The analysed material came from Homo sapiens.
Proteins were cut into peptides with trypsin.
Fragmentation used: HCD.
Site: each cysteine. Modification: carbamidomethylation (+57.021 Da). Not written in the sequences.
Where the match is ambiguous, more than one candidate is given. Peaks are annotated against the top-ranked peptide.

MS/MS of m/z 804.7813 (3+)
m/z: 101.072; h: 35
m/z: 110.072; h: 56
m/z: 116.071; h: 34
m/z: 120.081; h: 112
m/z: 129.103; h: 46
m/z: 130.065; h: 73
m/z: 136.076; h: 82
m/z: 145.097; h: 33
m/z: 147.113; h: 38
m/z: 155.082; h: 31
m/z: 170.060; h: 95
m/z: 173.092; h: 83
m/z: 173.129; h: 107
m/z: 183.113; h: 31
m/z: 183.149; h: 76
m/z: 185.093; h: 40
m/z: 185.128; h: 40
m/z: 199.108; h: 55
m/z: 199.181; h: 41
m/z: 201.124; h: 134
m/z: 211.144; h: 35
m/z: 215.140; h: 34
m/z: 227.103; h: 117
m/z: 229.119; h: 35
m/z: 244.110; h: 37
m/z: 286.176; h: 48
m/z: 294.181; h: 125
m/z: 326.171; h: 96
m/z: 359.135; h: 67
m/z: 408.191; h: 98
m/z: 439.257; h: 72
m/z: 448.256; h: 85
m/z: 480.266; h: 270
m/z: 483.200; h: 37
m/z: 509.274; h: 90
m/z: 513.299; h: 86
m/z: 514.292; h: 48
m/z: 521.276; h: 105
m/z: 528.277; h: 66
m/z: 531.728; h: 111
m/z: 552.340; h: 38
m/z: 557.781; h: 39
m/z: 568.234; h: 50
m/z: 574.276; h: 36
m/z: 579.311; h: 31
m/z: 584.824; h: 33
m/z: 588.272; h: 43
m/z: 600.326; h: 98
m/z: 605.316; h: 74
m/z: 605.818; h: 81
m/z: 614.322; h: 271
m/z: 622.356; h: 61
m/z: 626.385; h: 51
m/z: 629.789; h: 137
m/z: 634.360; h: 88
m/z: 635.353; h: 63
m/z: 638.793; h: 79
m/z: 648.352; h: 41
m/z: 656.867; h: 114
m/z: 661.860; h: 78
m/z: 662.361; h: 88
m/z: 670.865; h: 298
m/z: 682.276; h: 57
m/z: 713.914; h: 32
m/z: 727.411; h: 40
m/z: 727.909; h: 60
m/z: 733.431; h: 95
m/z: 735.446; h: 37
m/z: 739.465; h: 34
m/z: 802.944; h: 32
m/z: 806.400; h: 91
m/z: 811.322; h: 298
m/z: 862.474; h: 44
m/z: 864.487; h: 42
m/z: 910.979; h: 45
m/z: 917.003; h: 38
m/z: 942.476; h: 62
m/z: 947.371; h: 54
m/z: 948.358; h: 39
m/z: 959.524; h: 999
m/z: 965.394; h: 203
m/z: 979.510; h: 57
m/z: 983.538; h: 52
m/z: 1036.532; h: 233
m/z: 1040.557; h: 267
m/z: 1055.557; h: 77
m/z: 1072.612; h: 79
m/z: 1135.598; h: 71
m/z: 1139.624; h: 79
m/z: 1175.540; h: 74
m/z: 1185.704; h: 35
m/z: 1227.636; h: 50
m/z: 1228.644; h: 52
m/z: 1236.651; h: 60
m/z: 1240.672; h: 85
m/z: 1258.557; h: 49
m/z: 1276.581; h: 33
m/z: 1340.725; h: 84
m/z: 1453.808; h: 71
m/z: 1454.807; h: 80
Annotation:
- immonium H, 110.072
- y2-NH3^2, 116.071
- immonium F, 120.081
- y1-H2O, 129.103
- int. TA-CO, 145.097
- y1, 147.113
- int. TA-H2O, 155.082
- int. TA, 173.092
- a2, 173.129
- b2-H2O, 183.113
- int. IP-CO, 183.149
- int. AL, 185.128
- int. PE-CO, 199.108
- b2, 201.124
- int. IP, 211.144
- int. IT, 215.140
- int. PE, 227.103
- int. EV, 229.119
- int. ITA, 286.176
- int. PEV, 326.171
- y3, 408.191
- int. IPEV, 439.257
- y8^2, 480.266
- y4, 521.276
- b9^2, 528.277
- int. PEVIL, 552.340
- b11-H2O^2, 605.316
- b11-H2O^2+i, 605.818
- b11^2, 614.322
- y5, 634.360
- b6-H2O, 648.352
- b12-H2O^2, 661.860
- b12-NH3^2, 662.361
- b12^2, 670.865
- b13^2, 727.411
- b13^2+i, 727.909
- y6, 733.431
- y7, 862.474
- b8, 942.476
- y8, 959.524
- b9, 1055.557
- y9, 1072.612
- y10, 1185.704
- b11, 1227.636
- b11+i, 1228.644
- b12, 1340.725
- b13, 1453.808
- b13+i, 1454.807
Sequence: LSAEHKEFITALIPEVILCTK
ID confidence: secure, 99%
PTMs: only the fixed ones; Elemental formula: C110H182N26O32S; Error: +3.6 ppm; Intensity explained: 55%; Measured neutral mass: 2411.322 Da; Stretches of unproven order: L1-S2, A3-F8, T10-A11, C19-T20